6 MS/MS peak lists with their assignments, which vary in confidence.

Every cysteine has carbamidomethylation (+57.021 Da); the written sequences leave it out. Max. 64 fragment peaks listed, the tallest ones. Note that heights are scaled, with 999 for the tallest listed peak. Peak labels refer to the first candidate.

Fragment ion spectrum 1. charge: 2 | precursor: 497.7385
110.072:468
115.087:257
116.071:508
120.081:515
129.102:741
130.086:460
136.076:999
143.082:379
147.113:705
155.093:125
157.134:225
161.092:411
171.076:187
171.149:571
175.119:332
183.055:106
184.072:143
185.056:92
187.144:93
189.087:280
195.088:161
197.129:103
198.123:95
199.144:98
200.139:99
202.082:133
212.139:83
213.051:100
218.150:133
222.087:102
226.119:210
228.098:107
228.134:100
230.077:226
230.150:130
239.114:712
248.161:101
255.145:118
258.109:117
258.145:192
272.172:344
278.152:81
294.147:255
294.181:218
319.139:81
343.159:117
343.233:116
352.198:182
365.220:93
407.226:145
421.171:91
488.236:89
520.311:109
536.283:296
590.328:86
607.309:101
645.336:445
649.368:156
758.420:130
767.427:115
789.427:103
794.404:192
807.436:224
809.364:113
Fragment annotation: 129.10 -> y1-18, 130.09 -> y1-17, 147.11 -> y1, 202.08 -> a2, 213.05 -> b2-17, 230.08 -> b2, 230.15 -> y2-64, 294.15 -> y2, 343.23 -> y3-64, 407.23 -> y3, 520.31 -> y4
Suggested sequence: NDNMLLM(+15.99)K
P(correct): 0.80
Not ruled out: something unlisted, probability 0.20

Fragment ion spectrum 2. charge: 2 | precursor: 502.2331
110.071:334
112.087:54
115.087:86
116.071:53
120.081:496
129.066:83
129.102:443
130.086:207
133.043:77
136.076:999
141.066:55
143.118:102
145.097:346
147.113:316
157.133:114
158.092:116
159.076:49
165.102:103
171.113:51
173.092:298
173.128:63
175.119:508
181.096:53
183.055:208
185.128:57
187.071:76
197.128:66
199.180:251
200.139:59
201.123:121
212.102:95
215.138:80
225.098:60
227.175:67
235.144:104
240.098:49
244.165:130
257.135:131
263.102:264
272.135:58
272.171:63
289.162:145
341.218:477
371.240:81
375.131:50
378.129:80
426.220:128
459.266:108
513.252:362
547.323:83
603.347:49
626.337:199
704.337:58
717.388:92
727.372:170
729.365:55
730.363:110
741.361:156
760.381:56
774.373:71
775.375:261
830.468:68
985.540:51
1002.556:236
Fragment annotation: no ion series assigned
Suggested sequence: none found

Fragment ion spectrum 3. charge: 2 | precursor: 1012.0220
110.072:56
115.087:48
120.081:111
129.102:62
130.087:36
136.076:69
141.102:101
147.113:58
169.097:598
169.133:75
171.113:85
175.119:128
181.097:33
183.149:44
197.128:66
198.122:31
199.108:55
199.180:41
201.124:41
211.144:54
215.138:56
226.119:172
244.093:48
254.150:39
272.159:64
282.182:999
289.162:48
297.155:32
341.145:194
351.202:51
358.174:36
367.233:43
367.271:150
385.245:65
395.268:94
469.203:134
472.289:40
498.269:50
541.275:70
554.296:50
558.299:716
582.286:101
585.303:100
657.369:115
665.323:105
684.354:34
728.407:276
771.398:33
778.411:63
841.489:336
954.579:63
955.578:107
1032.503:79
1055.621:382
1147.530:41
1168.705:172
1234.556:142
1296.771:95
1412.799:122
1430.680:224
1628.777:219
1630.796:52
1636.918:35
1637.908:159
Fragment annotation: 120.08 -> imm. F, 129.10 -> y1-18, 130.09 -> y1-17, 141.10 -> a2, 147.11 -> y1, 169.10 -> b2, 282.18 -> b3, 351.20 -> y3, 367.27 -> a4, 395.27 -> b4, 498.27 -> y4, 585.30 -> y5, 771.40 -> y7, 1032.50 -> y10, 1147.53 -> y11, 1234.56 -> y12, 1430.68 -> y14, 1628.78 -> y16
Suggested sequence: PALLPTPVSDSSSSVSFGFK
P(correct): 0.90
Theoretical neutral mass: 2022.0310 Da
Precursor error: -0.8 ppm
Matched intensity: 39%

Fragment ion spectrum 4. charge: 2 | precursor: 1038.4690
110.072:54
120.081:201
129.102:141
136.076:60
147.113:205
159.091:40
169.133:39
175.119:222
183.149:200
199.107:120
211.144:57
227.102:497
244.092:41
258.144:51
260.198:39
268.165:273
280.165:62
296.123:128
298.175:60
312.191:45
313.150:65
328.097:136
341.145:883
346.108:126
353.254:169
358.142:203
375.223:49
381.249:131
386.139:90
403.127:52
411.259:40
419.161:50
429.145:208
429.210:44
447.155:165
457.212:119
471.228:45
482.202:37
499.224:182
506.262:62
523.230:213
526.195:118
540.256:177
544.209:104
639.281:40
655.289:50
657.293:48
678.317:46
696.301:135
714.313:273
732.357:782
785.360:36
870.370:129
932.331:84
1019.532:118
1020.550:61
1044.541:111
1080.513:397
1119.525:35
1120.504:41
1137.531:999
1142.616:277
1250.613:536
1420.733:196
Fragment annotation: no ion series assigned
Suggested sequence: not identified

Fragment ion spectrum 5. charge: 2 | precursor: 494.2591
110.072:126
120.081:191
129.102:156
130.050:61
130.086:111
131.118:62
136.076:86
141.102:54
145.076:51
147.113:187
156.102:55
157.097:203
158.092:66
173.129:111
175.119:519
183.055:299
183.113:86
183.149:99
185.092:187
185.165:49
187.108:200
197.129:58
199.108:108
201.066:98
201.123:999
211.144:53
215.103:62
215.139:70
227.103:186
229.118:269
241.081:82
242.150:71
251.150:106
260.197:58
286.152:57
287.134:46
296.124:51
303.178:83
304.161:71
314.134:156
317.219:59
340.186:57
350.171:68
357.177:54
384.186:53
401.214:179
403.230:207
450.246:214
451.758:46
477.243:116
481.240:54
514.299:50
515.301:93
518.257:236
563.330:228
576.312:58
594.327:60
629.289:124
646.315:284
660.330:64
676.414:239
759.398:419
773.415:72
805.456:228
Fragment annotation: 158.09 -> y1-17, 175.12 -> y1, 201.12 -> a2, 229.12 -> b2, 286.15 -> y2-18, 287.13 -> y2-17, 304.16 -> y2, 357.18 -> int LQD, 403.23 -> y3, 518.26 -> y4, 629.29 -> y5-17, 646.32 -> y5, 759.40 -> y6
Suggested sequence: DILQDVER
P(correct): 0.98
Theoretical neutral mass: 986.5033 Da
Precursor error: +0.4 ppm
Matched intensity: 38%

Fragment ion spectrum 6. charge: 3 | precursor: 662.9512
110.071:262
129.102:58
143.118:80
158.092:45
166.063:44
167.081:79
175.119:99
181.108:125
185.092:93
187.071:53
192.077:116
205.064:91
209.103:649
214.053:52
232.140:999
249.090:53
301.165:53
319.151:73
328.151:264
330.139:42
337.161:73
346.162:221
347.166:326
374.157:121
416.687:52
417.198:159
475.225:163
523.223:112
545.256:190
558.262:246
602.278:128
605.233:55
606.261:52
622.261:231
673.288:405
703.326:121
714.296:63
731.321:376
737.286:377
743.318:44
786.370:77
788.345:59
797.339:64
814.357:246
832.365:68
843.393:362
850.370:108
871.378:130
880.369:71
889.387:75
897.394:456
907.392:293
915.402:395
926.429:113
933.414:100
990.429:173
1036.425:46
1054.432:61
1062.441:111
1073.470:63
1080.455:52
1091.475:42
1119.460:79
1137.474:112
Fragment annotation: no ion series assigned
Suggested sequence: unknown

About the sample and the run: The study's record names Spodoptera frugiperda and Trichoplusia ni. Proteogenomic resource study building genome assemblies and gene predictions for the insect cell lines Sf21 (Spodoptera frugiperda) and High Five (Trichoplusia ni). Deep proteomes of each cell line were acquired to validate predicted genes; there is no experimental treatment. The sample was digested using trypsin. Where isotope peaks gave a fragment's charge, it was converted to its singly charged m/z.